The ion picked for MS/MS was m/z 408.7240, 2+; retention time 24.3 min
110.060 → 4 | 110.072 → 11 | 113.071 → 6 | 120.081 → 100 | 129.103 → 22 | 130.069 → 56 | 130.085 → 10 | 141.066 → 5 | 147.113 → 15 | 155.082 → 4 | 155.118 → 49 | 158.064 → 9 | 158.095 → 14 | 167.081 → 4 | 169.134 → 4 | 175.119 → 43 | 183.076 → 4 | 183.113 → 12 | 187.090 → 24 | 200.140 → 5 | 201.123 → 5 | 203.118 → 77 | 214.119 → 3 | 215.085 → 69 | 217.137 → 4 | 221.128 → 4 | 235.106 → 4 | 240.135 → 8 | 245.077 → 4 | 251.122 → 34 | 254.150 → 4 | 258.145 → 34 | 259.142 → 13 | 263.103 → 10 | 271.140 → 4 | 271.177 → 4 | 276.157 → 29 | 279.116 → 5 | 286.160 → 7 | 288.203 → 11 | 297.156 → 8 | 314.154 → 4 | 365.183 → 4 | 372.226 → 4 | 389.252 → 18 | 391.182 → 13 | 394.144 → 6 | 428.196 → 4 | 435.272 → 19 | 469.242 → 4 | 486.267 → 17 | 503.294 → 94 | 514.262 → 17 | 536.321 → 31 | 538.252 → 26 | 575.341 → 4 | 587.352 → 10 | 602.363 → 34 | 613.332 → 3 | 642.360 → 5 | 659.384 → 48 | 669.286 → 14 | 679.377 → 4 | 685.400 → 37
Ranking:
1. [Delta:H(2)C(2)]-MGVNLTR: good, 85%
PTMs: an acetaldehyde adduct on the N-terminus
Monoisotopic mass: 815.4324 Da
Precursor mass error: +1.3 ppm
Intensity explained: 40%
Bonds covered: 5 of 6
From protein: Pyrroline-5-carboxylate reductase 2 (PYCR2, Q96C36)
Position in protein: 48-54
Taxon: Homo sapiens
Precursor neutral mass: 815.433 Da
Order not fixed by the main ion series: L5-T6
Peak labels:
ion	m/z
a1	130.069
b1	158.064
y1-NH3	158.095
y1	175.119
a2	187.090
b2	215.085
y2-NH3	259.142
int. GVN	271.140
a3	286.160
b3	314.154
y3-NH3	372.226
y3	389.252
b4	428.196
y4-NH3	486.267
y4	503.294
y5	602.363
y6-NH3	642.360
y6	659.384

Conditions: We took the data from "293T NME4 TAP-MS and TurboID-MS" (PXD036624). Taxonomy: Homo sapiens. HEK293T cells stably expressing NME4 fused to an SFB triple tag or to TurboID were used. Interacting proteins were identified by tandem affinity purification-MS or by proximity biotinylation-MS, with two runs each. Recorded for this sample: strain: HEK293T; material: cells; treatment: bait: NME4. The protease here was trypsin. Setup: Q Exactive HF, HCD.